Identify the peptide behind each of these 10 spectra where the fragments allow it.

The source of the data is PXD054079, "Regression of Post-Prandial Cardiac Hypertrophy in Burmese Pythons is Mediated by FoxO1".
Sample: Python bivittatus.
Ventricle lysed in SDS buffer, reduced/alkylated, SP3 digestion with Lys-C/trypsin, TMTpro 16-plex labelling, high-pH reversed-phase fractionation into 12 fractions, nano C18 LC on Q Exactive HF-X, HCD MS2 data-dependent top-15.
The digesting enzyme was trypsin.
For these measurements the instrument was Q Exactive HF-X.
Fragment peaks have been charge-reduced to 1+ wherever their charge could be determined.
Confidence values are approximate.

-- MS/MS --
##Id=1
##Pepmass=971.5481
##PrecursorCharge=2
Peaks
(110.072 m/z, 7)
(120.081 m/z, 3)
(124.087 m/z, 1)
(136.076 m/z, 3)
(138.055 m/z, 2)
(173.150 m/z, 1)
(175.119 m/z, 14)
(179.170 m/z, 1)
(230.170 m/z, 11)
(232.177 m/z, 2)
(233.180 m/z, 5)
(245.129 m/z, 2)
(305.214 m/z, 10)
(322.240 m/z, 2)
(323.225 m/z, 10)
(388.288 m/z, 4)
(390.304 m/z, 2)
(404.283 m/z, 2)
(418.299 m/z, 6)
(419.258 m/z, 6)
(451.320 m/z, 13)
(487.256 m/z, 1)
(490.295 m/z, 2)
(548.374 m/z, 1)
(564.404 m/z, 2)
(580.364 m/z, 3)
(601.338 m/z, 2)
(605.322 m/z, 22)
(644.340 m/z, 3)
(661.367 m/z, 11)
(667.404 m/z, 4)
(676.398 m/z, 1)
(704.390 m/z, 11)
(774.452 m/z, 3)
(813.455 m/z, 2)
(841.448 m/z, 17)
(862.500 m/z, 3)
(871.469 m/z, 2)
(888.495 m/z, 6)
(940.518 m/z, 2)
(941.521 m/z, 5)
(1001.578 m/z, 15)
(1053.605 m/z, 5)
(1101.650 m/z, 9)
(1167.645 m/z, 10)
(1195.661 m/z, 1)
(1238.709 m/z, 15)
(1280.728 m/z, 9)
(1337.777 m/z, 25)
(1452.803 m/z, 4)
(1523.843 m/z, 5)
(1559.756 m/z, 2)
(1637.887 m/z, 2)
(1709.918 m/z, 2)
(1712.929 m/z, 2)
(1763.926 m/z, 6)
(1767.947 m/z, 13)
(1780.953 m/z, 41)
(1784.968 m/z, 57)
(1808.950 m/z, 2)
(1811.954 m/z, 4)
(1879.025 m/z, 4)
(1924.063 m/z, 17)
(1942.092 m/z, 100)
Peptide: [+304.2071]-NADVHVINLPFLER with an M+1 precursor, firm, 99%
Peak assignments: imm H = 110.072, imm F = 120.081, y(1) = 175.119, cleaved tag = 305.214, b(1) = 419.258, internal PFLE = 487.256, b(2) = 490.295, b(3) = 605.322, y(5)-NH3 = 644.340, y(5) = 661.367, a(4) = 676.398, b(4) = 704.390, y(6) = 774.452, a(5) = 813.455, b(5) = 841.448, y(7)-NH3 = 871.469, y(7) = 888.495, b(6) = 940.518, b(6) isotope = 941.521, y(8) = 1001.578, b(7) = 1053.605, b(8) = 1167.645, b(9) = 1280.728

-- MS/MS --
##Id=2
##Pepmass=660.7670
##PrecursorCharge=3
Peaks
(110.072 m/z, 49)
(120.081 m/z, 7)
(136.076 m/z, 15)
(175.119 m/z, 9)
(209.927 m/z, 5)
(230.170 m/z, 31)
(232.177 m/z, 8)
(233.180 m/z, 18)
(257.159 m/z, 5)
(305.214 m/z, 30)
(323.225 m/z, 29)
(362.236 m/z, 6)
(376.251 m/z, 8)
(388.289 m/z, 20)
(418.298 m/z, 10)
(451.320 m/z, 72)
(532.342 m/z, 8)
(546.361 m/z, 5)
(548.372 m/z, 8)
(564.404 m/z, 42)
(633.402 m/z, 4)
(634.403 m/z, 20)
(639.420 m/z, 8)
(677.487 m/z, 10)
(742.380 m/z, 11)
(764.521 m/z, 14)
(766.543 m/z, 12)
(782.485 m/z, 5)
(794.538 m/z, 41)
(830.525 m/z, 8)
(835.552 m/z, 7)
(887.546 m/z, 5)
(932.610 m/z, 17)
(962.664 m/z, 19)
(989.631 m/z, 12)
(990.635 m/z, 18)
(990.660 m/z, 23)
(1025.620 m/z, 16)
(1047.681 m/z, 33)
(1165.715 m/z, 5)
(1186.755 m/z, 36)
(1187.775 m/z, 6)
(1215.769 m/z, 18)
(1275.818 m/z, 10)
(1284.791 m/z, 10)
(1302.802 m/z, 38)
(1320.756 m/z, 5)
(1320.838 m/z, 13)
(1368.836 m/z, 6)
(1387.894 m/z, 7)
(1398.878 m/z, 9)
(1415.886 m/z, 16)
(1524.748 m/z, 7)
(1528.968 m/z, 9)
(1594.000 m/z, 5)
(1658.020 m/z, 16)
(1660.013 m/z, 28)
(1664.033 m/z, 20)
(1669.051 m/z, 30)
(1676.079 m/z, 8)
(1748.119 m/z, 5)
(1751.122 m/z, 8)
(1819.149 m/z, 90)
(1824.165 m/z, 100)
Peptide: [+304.2071]-GK[+304.2071]PVGPASILK[+304.2071] with an M+1 precursor, firm, 99%
Peak assignments: cleaved tag = 305.214, b(1) = 362.236, y(1) = 451.320, y(2) = 564.404, y(3) = 677.487, y(4) = 764.521, a(2) = 766.543, b(2) = 794.538, y(5) = 835.552, y(6) = 932.610, a(4) = 962.664, y(7) = 989.631, y(7) isotope = 990.635, b(4) = 990.660, b(5) = 1047.681, a(7) = 1187.775, b(7) = 1215.769, b(8)-H2O = 1284.791, b(8) = 1302.802, a(9) = 1387.894, b(9) = 1415.886, b(10) = 1528.968

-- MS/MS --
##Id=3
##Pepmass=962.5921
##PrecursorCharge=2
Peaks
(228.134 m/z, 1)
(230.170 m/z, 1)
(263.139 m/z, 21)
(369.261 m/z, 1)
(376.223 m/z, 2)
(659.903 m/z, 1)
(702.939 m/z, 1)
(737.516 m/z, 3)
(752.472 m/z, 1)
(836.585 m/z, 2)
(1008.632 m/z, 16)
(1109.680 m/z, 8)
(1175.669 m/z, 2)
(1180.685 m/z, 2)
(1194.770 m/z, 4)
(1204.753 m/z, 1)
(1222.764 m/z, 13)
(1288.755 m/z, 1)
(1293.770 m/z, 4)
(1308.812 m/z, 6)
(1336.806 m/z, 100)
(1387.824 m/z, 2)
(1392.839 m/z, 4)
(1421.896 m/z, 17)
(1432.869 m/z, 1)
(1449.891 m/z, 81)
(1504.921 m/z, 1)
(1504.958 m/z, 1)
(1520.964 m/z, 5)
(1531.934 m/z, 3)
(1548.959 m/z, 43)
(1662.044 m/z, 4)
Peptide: [+304.2071]-K[+304.2071]VGDTINIVIPF, firm, 99%
Peak assignments: internal IN = 228.134, y(2) = 263.139, y(3) = 376.223, b(7)-H2O²⁺ = 659.903, b(1) = 737.516, b(2) = 836.585, b(4) = 1008.632, b(5) = 1109.680, a(6) = 1194.770, b(6)-H2O = 1204.753, b(6) = 1222.764, a(7) = 1308.812, b(7) = 1336.806, a(8) = 1421.896, b(8)-NH3 = 1432.869, b(8) = 1449.891, a(9) = 1520.964, b(9)-NH3 = 1531.934, b(9) = 1548.959, b(10) = 1662.044

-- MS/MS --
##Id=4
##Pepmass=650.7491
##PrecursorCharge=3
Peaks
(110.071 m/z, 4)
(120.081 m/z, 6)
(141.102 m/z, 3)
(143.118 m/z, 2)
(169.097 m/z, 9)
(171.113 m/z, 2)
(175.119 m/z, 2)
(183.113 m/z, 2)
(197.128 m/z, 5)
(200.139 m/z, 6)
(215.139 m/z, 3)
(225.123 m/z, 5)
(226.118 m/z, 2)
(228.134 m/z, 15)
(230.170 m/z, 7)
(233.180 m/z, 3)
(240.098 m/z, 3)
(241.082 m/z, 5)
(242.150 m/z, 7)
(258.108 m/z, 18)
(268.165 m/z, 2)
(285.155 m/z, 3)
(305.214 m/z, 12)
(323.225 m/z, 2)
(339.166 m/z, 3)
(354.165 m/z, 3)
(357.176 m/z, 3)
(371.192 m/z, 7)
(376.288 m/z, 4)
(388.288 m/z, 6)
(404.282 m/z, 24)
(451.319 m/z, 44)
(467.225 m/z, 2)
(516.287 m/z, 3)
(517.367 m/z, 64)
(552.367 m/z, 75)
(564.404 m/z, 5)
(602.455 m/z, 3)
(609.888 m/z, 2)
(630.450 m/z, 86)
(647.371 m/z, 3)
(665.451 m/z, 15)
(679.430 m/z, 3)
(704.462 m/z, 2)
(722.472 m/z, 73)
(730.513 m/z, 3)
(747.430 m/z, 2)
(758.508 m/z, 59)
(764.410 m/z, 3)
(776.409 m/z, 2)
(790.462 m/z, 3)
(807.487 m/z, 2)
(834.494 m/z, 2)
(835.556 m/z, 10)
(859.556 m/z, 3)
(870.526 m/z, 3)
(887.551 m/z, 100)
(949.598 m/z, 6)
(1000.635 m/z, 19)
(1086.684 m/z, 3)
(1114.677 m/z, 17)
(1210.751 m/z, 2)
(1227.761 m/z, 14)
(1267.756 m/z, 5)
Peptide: [+304.2071]-VIIQELNIGITK[+304.2071] with an M+1 precursor, firm, 99%
Peak assignments: internal IG-CO = 143.118, internal IG = 171.113, internal IT-H2O = 197.128, internal LN-CO = 200.139, internal IT = 215.139, internal LN = 228.134, internal QE-H2O = 240.098, internal IQ = 242.150, internal QE = 258.108, internal NIG = 285.155, cleaved tag = 305.214, internal ELN-H2O = 339.166, internal ELN = 357.176, internal IQE = 371.192, a(1) = 376.288, b(1) = 404.282, y(1) = 451.319, b(2) = 517.367, y(2) = 552.367, a(3) = 602.455, b(3) = 630.450, y(3) = 665.451, y(4)-H2O = 704.462, y(4) = 722.472, a(4) = 730.513, b(4) = 758.508, y(5) = 835.556, a(5) = 859.556, b(5)-NH3 = 870.526, b(5) = 887.551, y(6) = 949.598, b(6) = 1000.635, a(7) = 1086.684, b(7) = 1114.677, b(8) = 1227.761, b(9)-NH3 = 1267.756

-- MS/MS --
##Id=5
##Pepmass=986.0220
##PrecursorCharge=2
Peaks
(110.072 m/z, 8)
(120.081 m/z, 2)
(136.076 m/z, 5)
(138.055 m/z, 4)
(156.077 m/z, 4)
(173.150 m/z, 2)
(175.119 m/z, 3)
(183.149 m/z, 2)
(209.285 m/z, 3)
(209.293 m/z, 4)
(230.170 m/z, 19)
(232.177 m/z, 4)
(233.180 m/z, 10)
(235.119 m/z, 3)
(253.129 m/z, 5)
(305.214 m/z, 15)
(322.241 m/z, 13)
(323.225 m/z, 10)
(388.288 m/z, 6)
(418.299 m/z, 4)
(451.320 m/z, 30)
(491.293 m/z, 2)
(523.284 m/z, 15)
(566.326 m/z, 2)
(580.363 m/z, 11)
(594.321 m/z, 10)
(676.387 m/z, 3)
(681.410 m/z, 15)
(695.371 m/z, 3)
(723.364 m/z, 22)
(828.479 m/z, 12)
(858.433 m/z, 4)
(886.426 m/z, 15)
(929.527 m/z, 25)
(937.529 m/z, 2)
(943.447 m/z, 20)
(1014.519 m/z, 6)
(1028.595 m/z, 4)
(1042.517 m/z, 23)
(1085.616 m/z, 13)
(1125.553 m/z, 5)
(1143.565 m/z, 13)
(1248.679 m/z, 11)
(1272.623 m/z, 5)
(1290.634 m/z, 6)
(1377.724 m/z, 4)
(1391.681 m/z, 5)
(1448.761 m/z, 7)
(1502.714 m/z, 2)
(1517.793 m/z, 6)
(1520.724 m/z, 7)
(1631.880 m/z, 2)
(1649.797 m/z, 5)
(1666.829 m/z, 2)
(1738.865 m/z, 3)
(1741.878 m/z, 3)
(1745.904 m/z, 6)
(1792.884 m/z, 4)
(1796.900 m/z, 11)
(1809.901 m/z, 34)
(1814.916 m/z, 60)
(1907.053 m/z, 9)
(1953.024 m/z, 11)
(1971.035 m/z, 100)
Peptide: [+304.2071]-W[+31.9898]AEYGVTFTEK[+304.2071], good, 90%
Peak assignments: imm F = 120.081, imm Y = 136.076, cleaved tag = 305.214, y(1) = 451.320, b(1) = 523.284, a(2) = 566.326, y(2) = 580.363, b(2) = 594.321, y(3) = 681.410, a(3) = 695.371, b(3) = 723.364, y(4) = 828.479, a(4) = 858.433, b(4) = 886.426, y(5) = 929.527, b(5) = 943.447, a(6) = 1014.519, y(6) = 1028.595, b(6) = 1042.517, y(7) = 1085.616, b(7)-H2O = 1125.553, b(7) = 1143.565, y(8) = 1248.679, b(8)-H2O = 1272.623, b(8) = 1290.634, y(9) = 1377.724, b(9) = 1391.681, y(10) = 1448.761, b(10)-H2O = 1502.714, b(10) = 1520.724, precursor = 1971.035

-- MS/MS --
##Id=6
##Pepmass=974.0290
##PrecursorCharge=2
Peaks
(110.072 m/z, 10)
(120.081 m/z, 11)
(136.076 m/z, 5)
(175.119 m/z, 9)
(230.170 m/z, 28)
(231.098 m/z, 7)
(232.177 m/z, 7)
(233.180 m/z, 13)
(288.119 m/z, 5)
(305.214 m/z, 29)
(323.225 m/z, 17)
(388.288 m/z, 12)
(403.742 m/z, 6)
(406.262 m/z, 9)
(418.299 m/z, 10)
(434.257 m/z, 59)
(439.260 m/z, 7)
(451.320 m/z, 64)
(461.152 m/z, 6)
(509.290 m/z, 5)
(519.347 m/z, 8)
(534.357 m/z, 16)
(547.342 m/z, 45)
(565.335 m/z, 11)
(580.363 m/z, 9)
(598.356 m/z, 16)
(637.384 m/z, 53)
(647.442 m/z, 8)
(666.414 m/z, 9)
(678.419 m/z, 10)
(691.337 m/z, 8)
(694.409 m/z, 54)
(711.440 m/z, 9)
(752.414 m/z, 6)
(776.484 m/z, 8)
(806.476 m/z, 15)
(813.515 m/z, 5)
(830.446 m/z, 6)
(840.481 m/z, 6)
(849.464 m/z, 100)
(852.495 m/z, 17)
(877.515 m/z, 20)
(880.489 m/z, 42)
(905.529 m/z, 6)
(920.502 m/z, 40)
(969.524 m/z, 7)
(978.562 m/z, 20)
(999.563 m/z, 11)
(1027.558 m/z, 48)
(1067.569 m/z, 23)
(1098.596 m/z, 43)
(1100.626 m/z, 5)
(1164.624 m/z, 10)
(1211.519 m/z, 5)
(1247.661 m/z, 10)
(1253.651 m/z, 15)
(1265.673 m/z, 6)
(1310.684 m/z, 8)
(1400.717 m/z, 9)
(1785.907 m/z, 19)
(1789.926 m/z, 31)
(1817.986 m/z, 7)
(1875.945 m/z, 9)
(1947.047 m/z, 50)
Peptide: [+304.2071]-EIFWFAPN[+0.9840]GEK[+304.2071], firm, 99%
Peak assignments: imm F = 120.081, cleaved tag = 305.214, a(1) = 406.262, b(1) = 434.257, y(1) = 451.320, a(2) = 519.347, b(2) = 547.342, y(2) = 580.363, y(3) = 637.384, a(3) = 666.414, b(3) = 694.409, y(4) = 752.414, y(5) = 849.464, a(4) = 852.495, b(4) = 880.489, y(6) = 920.502, a(5) = 999.563, b(5) = 1027.558, y(7) = 1067.569, b(6) = 1098.596, y(8) = 1253.651, b(8) = 1310.684, y(9) = 1400.717, precursor = 1947.047

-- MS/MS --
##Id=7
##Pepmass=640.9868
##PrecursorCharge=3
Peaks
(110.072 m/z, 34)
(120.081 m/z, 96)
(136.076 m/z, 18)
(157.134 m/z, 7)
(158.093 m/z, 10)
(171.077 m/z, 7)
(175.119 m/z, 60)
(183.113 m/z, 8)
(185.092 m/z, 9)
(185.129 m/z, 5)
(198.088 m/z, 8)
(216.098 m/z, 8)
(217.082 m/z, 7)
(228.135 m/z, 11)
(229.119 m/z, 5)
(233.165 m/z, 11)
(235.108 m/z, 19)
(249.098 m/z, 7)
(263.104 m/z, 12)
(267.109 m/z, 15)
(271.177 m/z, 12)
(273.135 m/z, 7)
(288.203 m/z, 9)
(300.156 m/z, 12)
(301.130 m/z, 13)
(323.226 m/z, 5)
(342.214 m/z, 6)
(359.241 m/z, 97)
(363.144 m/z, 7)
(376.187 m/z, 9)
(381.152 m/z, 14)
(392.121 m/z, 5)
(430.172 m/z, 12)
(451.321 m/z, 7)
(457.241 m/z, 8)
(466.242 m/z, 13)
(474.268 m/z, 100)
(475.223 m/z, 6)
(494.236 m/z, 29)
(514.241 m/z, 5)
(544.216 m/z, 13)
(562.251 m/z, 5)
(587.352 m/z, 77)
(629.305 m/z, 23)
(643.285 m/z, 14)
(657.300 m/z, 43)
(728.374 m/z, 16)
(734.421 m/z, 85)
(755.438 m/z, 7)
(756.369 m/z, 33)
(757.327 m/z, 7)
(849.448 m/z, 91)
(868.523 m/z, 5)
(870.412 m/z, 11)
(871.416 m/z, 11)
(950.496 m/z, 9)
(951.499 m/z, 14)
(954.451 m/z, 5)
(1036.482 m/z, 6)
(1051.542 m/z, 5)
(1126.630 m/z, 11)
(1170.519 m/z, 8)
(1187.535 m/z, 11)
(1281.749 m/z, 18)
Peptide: LNEHYVNTTDFLDAIR, firm, 99%
Peak assignments: imm H = 110.072, imm F = 120.081, imm Y = 136.076, internal AI-CO = 157.134, y(1)-NH3 = 158.093, y(1) = 175.119, internal AI = 185.129, internal NT-H2O = 198.088, internal NT = 216.098, internal TD = 217.082, b(2) = 228.135, internal LD = 229.119, internal DF-CO = 235.108, internal EH-H2O = 249.098, internal DF = 263.104, internal EH = 267.109, y(2)-NH3 = 271.177, internal HY-CO = 273.135, y(2) = 288.203, internal LDA = 300.156, internal HY = 301.130, y(3)-NH3 = 342.214, y(3) = 359.241, internal NEH-H2O = 363.144, internal DFL = 376.187, internal NEH = 381.152, internal EHY = 430.172, y(4)-NH3 = 457.241, a(4) = 466.242, y(4) = 474.268, b(4) = 494.236, internal HYVN = 514.241, internal NEHY = 544.216, y(5) = 587.352, a(5) = 629.305, b(5) = 657.300, a(6) = 728.374, y(6) = 734.421, b(6) = 756.369, y(7) = 849.448, b(7) = 870.412, b(7) isotope = 871.416, y(8) = 950.496, y(9) = 1051.542, b(10)-NH3 = 1170.519, b(10) = 1187.535

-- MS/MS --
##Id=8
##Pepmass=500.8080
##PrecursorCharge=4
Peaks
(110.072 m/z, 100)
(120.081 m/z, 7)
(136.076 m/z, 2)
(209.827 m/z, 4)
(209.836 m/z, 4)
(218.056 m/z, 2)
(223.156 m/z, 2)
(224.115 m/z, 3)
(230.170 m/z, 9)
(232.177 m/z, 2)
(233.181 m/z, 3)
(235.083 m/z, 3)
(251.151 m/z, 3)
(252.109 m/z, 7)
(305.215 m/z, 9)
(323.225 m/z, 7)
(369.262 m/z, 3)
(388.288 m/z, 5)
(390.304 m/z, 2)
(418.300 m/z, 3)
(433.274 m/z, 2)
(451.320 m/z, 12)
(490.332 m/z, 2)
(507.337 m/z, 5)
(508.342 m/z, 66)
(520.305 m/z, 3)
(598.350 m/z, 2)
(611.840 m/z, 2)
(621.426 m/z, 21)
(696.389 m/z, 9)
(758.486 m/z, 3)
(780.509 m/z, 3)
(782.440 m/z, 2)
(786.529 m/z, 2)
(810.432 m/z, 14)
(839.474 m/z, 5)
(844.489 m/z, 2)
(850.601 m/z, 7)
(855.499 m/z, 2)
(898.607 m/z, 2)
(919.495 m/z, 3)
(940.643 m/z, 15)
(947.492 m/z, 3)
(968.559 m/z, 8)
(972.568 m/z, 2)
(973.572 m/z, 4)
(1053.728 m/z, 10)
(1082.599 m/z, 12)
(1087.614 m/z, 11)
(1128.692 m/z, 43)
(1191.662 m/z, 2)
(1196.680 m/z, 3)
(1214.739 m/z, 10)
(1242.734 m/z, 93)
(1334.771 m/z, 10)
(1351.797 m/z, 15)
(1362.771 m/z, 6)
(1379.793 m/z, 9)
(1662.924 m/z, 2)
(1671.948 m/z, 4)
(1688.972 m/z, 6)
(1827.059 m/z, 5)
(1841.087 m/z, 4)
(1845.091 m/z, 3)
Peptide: [+304.2071]-K[+304.2071]LYDNHLGK[+304.2071], tentative, 50%; alternatively [+304.2071]-K[+304.2071]LYDNHIGK[+304.2071], tentative, 50%
Leucine and isoleucine cannot be told apart here.
Peak assignments for the first candidate: imm H = 110.072, imm Y = 136.076, internal HL-CO = 223.156, internal NH-CO = 224.115, internal HL = 251.151, internal NH = 252.109, cleaved tag = 305.215, b(1)²⁺ = 369.262, y(1) = 451.320, y(2)-H2O = 490.332, b(3)²⁺ = 507.337, y(2) = 508.342, y(3) = 621.426, y(4) = 758.486, b(2) = 850.601, y(5)-NH3 = 855.499, b(4) = 1128.692, a(5) = 1214.739, b(5) = 1242.734, a(6) = 1351.797, b(6)-NH3 = 1362.771, b(6) = 1379.793

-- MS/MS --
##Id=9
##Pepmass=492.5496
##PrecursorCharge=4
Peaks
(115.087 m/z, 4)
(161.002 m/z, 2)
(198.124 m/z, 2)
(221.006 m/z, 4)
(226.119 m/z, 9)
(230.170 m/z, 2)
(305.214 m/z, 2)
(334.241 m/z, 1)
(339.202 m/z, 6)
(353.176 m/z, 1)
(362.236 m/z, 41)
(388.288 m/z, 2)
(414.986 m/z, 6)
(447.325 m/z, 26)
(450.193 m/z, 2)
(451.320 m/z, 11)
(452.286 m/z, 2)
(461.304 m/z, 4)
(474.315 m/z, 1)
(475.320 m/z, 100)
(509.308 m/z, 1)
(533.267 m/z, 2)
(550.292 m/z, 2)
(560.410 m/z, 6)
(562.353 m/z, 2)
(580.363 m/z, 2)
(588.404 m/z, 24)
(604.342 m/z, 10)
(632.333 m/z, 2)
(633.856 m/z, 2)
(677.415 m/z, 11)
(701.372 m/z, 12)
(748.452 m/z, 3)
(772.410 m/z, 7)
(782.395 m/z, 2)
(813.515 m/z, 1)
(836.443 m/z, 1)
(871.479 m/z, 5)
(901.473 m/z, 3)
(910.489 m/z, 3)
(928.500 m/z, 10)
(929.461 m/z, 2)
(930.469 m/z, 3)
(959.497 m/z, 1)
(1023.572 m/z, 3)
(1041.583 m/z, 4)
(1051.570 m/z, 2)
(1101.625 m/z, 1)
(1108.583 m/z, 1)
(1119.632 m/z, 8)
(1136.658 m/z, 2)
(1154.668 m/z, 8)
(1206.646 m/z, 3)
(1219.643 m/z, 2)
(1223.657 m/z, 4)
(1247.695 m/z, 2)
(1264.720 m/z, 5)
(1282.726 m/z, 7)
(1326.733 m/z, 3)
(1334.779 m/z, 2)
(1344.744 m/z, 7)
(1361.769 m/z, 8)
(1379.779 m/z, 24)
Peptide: [+304.2071]-GLLPQLIGVAPEK[+304.2071], carrying an aluminium ion in place of three protons (+23.958 Da) at an undetermined site, good, 85%; alternatively something unlisted, speculative, 15%
Peak assignments: internal PQ-CO = 198.124, internal PQ = 226.119, cleaved tag = 305.214, a(1) = 334.241, internal LPQ = 339.202, b(1) = 362.236, a(2) = 447.325, y(1) = 451.320, internal LLPQ = 452.286, b(2) = 475.320, internal PQLIG = 509.308, a(3) = 560.410, b(3) = 588.404, y(3) = 701.372, y(4) = 772.410, b(5) = 813.515, y(5) = 871.479, y(6)-H2O = 910.489, y(6) = 928.500, y(7)-H2O = 1023.572, y(7) = 1041.583, y(8)-H2O = 1136.658, y(8) = 1154.668, y(9)-H2O = 1264.720, y(9) = 1282.726, y(10)-H2O = 1361.769, y(10) = 1379.779

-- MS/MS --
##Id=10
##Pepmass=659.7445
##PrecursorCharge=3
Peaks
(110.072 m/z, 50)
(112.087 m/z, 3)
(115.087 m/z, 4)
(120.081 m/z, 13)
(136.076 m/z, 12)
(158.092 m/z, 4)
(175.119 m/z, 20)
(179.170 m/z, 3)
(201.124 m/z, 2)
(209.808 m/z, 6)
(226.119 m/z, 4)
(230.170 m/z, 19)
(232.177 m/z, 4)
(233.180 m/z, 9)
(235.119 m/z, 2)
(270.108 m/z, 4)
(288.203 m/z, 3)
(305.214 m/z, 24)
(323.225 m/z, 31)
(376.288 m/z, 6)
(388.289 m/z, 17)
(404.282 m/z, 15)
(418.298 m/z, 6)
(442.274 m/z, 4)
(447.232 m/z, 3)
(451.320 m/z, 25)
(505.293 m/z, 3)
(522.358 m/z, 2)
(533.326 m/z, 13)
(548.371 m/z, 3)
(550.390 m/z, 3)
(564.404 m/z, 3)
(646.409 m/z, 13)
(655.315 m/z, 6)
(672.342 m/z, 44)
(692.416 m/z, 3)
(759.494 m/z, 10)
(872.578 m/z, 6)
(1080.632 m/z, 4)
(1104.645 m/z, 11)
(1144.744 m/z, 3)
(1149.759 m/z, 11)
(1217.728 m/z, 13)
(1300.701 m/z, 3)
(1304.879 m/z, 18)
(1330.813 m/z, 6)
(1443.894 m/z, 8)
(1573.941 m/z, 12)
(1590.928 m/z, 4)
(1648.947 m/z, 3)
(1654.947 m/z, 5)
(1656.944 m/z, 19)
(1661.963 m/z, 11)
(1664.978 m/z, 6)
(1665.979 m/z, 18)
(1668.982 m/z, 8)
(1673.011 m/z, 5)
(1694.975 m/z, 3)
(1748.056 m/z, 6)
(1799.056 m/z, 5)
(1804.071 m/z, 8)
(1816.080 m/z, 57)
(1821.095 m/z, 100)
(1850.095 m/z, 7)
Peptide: [+304.2071]-VELLLK[+304.2071]PQSQGR with an M+1 precursor, firm, 99%
Peak assignments: imm R-NH3 = 112.087, y(1)-NH3 = 158.092, y(1) = 175.119, cleaved tag = 305.214, a(1) = 376.288, b(1) = 404.282, y(4) = 447.232, b(2) = 533.326, b(3) = 646.409, y(6)-NH3 = 655.315, y(6) = 672.342, b(4) = 759.494, b(5) = 872.578, y(7) = 1104.645, y(8) = 1217.728, b(6) = 1304.879, y(9) = 1330.813, y(10) = 1443.894